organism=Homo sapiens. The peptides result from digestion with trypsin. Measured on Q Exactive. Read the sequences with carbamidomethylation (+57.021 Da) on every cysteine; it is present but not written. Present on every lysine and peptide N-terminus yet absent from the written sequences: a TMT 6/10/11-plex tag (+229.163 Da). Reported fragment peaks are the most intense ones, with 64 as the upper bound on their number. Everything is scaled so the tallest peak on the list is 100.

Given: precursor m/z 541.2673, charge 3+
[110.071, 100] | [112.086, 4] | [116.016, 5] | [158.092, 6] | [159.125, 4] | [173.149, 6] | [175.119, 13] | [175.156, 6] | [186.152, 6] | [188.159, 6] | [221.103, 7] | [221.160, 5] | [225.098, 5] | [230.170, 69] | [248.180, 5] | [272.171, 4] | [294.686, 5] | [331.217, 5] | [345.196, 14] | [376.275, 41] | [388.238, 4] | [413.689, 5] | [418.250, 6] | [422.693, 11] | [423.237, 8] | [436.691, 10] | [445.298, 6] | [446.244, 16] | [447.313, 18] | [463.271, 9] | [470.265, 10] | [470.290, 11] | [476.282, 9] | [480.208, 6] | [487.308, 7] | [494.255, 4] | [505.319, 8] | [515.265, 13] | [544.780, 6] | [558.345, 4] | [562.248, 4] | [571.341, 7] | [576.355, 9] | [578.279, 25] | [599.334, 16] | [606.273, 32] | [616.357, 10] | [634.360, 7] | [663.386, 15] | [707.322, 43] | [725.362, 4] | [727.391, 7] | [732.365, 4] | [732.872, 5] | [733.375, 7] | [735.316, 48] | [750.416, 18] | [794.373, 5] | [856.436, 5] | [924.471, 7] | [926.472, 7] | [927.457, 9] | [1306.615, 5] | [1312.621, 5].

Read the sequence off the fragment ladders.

At charge 3+, a precursor m/z of 541.2673 gives a neutral mass of 1620.780 Da.

From the C-terminus, the y series, with water plus one proton (19.018) as its origin:
y1 376.275: +357.257 = K(+229.16)
y2 447.313: +71.038 = A
y3 576.355: +129.042 = E
y4 663.386: +87.031 = S
y5 750.416: +87.030 = S
From the last y ion to the whole peptide (MH+): 871.37 = residues not identified by this step

Take a proton (1.007) as the start and read the b series from the N-terminus:
b1 345.196: +344.189 = D with the terminal +229.16
b2 446.244: +101.048 = T
b3 606.273: +160.029 = C(+57.02)
b4 735.316: +129.043 = E

The complement of y 750.416 lies 137.06 from b 735.316: H

Matched peptide: DTCEHSSEAK. Calculated mass: 1620.782 Da.

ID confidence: near certain
Peaks accounted for:
376.275: y1
447.313: y2
576.355: y3
663.386: y4
750.416: y5
345.196: b1
446.244: b2
606.273: b3
735.316: b4
436.691: b5++
480.208: b6++
558.345: y3-H2O
418.250: a2
578.279: a3
707.322: a4
225.098: internal HS
110.071: imm. H
230.170: cleaved tag